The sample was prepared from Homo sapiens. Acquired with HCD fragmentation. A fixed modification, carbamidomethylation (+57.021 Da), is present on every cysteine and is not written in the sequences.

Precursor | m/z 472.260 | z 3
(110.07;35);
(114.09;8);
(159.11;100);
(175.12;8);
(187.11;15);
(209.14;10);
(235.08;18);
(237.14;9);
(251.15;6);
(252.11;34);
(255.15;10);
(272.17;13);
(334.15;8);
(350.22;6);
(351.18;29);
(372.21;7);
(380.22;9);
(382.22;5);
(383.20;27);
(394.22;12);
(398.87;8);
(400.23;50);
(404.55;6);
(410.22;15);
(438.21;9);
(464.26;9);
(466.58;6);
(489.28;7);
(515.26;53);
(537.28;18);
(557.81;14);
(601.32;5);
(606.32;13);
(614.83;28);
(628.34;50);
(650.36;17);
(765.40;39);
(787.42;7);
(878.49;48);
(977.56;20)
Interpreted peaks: 175.12: y1, 272.17: y2, 400.23: y3, 515.26: y4, 628.34: y5, 765.40: y6, 383.20: y6++, 878.49: y7, 977.56: y8, 489.28: y8++, 557.81: y9++, 372.21: y9+++, 614.83: y10++, 410.22: y10+++, 187.11: b2, 438.21: b4, 537.28: b5, 650.36: b6, 787.42: b7, 394.22: b7++, 255.15: y2-NH3, 382.22: y3-H2O, 606.32: y10-NH3++, 159.11: a2, 466.58: precursor-NH3+++, 209.14: internal HV-CO, 237.14: internal HV, 251.15: internal IH, 252.11: internal NH, 350.22: internal HVI, 351.18: internal VNH, 464.26: internal NHVI, 110.07: imm. H
Candidate: SVNHVIHIDQPR 99%
Modifications: none
Matched intensity: 92%